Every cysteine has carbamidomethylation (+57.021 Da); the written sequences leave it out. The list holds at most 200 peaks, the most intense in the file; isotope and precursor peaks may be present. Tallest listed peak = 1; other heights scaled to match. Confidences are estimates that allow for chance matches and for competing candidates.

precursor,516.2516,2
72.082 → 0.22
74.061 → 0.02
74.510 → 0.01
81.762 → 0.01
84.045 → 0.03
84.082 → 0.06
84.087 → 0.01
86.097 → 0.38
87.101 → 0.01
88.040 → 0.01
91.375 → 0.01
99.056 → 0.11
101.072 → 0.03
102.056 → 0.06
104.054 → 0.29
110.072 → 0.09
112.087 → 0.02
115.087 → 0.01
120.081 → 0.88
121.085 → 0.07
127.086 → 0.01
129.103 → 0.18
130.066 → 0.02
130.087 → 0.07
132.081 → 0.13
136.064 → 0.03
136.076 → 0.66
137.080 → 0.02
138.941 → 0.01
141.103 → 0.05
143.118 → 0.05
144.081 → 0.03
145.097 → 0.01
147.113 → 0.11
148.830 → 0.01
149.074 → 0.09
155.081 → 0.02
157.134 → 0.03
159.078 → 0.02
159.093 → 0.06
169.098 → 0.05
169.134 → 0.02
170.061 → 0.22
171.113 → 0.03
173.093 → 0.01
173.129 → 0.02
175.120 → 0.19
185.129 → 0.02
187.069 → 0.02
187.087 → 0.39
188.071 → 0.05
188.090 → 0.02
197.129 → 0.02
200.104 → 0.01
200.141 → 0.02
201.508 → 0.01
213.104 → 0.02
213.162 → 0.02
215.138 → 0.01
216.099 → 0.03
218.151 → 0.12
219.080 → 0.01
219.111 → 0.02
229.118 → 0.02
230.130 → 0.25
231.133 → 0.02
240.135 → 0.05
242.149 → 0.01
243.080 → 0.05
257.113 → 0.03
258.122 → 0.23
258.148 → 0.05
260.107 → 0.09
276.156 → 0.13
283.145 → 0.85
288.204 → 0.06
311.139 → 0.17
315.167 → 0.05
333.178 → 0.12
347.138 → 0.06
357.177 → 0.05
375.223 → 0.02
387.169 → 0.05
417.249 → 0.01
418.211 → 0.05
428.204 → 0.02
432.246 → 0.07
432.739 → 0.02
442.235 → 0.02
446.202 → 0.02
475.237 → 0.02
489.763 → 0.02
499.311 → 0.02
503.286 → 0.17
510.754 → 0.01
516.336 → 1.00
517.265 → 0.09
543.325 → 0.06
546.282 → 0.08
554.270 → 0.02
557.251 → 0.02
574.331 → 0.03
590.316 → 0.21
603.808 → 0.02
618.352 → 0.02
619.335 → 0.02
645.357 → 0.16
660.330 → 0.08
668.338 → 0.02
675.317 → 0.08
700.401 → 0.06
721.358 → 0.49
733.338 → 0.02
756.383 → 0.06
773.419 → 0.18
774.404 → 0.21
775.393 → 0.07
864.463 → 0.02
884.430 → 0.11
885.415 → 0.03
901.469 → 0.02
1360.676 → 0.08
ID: FYMSAGVEK
Certainty: 99%
Theoretical neutral mass: 1030.4794 Da | Share of listed intensity explained: 44% | Bond coverage: 7 of 8 | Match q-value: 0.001 | Protein match: Rieske domain-containing protein (SMACR_09295, A0A8S9A1D5) | Residues: 383-391
Ions assigned:
- 72.08: immonium V
- 84.05: immonium E-H2O
- 84.08: immonium K-NH3
- 102.06: immonium E
- 104.05: immonium M
- 120.08: immonium F
- 121.09: immonium F 13C
- 129.10: y1-H2O
- 130.09: y1-NH3
- 136.08: immonium Y
- 137.08: immonium Y 13C
- 147.11: y1
- 159.08: SA internal
- 216.10: SAG internal
- 219.08: MS internal
- 229.12: VE internal
- 258.15: y2-H2O
- 276.16: y2
- 283.15: a2
- 311.14: b2
- 315.17: SAGV internal
- 347.14: MSAG internal
- 357.18: AGVE internal
- 375.22: y3
- 432.25: y4
- 503.29: y5
- 590.32: y6
- 721.36: y7

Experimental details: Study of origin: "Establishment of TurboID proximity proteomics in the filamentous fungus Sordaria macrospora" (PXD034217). organism=Sordaria macrospora. Recorded for this sample: material: mycelium; medium: Sordaria Westergaard's medium with 50 nM biotin and 40 mg/L arginine; time: 4 days growth; treatment: biotin boost 10 µM, 30 min; extract: biotin affinity purification (Strep-Tactin). The protein sample was treated with trypsin for digestion. Instrument = Q Exactive HF. Note that fragments of known charge are reported as if singly charged.